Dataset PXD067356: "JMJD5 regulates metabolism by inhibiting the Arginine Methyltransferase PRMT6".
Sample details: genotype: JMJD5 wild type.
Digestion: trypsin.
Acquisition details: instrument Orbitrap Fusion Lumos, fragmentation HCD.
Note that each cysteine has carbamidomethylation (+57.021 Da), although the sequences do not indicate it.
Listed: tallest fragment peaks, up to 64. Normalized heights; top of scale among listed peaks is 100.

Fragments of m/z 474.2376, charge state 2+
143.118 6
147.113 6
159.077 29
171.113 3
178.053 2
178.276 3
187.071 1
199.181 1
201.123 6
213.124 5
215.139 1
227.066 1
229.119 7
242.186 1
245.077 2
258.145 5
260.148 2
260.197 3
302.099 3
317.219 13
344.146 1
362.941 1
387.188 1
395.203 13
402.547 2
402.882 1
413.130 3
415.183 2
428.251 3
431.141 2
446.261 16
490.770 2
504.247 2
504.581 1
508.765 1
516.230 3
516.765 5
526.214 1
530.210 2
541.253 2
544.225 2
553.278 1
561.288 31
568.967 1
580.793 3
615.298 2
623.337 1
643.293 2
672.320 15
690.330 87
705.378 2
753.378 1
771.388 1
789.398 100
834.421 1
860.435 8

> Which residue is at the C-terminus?
K, that is, lysine.

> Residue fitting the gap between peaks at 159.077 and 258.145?
The difference is 99.068, which corresponds to valine (V), residue mass 99.068.

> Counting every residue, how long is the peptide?
9 residues.

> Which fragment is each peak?
ion	m/z
y1	147.113
y2	260.197
y3	317.219
y4	446.261
y5	561.288
y6	690.330
y7	789.398
y7(2+)	395.203
y8	860.435
b2	159.077
b3	258.145
b4	387.188
y2-H2O	242.186
y4-H2O	428.251
y6-H2O	672.320
y7-H2O	771.388
int AV-CO	143.118
int AV	171.113
int EG	187.071
int VE-CO	201.123
int ED-H2O	227.066
int VE	229.119
int ED	245.077
int DEG	302.099
int VED	344.146
int AVED	415.183
int EDEG	431.141

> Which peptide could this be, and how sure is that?
1. SAVEDEGLK (very strong, 99%)